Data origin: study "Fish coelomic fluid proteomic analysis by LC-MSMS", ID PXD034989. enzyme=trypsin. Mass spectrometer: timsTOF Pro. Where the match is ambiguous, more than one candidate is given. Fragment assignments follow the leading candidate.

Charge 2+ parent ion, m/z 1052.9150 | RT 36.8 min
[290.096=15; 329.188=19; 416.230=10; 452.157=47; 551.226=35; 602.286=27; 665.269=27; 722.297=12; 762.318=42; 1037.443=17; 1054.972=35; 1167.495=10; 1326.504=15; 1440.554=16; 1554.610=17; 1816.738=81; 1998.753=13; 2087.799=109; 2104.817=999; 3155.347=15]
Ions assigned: y3 329.188, y6 602.286, y7 762.318, y9 1037.443, y11 1326.504, y13 1440.554, y14 1554.610, y16 1816.738, b3 452.157, b4 551.226, b5 665.269, b6 722.297, precursor 2104.817
Proposed sequence: C[Carbamidomethyl]QYVNGGC[Carbamidomethyl]EQFC[Carbamidomethyl]DASGPR [99%]
Explained intensity: 87%; Bonds covered: 10 of 17; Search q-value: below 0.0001; Stretches of unproven order: C1-Q2, C8-E9, Q10-F11, D13-S15, G16-R18